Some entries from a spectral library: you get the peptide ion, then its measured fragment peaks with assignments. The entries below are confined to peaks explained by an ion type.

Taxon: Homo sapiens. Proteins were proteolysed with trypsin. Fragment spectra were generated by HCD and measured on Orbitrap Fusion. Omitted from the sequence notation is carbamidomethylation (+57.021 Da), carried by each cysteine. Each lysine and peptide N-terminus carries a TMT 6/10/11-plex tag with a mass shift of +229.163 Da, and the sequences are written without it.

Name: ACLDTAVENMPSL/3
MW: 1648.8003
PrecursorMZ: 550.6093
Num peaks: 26
104.053 16 immonium M
132.102 21 y1
157.097 13 internal-PS-CO
185.092 27 internal-PS
201.123 8 y2-H2O
219.134 23 y2
226.082 13 internal-EN-H2O
229.118 16 internal-LD
230.170 22 intact tag
244.092 19 internal-EN
298.176 13 y3-H2O
301.207 9 b1
316.186 83 y3
343.161 29 internal-VEN
461.238 63 b2
574.322 28 b3
689.349 77 b4
772.387 34 b5-H2O
790.397 46 b5
833.442 9 a6
843.423 20 b6-H2O
861.434 100 b6
942.485 9 b7-H2O
960.501 22 b7
1089.545 15 b8
1203.592 13 b9
Probability: 99%